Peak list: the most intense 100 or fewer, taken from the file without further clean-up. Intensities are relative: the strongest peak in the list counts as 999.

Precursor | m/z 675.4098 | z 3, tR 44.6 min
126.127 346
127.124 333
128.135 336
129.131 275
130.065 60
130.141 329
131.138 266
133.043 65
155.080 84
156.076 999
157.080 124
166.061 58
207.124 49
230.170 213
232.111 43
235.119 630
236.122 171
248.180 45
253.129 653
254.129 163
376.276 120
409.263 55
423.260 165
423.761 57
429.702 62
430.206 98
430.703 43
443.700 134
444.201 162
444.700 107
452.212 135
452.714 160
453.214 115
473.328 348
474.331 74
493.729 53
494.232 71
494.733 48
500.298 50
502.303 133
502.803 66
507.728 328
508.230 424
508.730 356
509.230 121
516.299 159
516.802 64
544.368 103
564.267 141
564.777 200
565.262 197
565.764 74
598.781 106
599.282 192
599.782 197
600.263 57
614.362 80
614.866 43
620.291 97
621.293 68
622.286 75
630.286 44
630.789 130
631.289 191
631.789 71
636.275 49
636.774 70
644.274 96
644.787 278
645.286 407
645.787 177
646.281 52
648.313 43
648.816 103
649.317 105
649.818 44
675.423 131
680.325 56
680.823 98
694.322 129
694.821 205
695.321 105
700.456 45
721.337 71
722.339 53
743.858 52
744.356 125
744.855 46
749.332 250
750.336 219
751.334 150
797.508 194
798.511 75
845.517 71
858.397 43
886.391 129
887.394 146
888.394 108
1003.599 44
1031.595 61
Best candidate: [TMT6plex]-K[TMT6plex]EEWPVPGVAPK[TMT6plex]
Estimated probability: 90%
Monoisotopic mass: 2023.2075 Da
Precursor error: +0.0 ppm
Matched intensity: 25%
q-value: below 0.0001
Species: Homo sapiens
Peak assignments: reporter ion 126.127 | reporter ion 127.124 | reporter ion 128.135 | reporter ion 129.131 | reporter ion 130.141 | reporter ion 131.138 | whole tag 230.170 | y1 376.276 | b3(2+) 423.260 | b3(2+) 13C 423.761 | y2 473.328 | y2 13C 474.331 | b4(2+) 516.299 | b4(2+) 13C 516.802 | y3 544.368 | b6(2+) 614.362 | b6(2+) 13C 614.866 | y5 700.456 | y6 797.508 | y6 13C 798.511 | b3 845.517 | a4 1003.599 | b4 1031.595

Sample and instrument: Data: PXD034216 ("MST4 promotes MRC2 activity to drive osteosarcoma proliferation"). Source organism: Homo sapiens. Recorded for this sample: strain: SaOS-2; material: osteosarcoma cells; tmt mix: MST4 overexpression and empty vector control, three replicates each. The protein sample was treated with trypsin for digestion. The mass spectrometer used was Orbitrap Fusion, with HCD as the fragmentation method.